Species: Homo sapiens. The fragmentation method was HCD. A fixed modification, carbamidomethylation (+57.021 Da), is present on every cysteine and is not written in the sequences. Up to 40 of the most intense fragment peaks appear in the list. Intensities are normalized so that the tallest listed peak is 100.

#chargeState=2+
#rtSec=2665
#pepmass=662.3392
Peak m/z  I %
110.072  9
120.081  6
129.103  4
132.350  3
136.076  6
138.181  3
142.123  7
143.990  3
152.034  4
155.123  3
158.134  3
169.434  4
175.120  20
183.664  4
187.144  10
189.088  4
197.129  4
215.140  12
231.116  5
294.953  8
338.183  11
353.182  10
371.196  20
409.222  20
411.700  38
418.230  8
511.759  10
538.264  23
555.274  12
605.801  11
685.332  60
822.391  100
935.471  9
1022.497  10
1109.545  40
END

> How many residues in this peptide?
It contains 11 residues.

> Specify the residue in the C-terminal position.
That is arginine (R).

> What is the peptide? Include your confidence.
ITSSIHFEAYR
Confidence: confident
Could also be: none

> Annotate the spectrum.
y6 at 822.391, y5 at 685.332, y9 at 1109.545, y6^2+ at 411.700, y4 at 538.264, y3 at 409.222, y1 at 175.120, b4-H2O at 371.196, y9^2+ at 555.274, b2 at 215.140, y10^2+ at 605.801, y2 at 338.183, y8 at 1022.497, a2 at 187.144, y8^2+ at 511.759, y7 at 935.471, H immonium at 110.072, F immonium at 120.081, Y immonium at 136.076, int(TS) at 189.088, b2-H2O at 197.129

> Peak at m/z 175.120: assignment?
The peak at m/z 175.120 is the ion y1, which here means the last residue (R), charge 1+.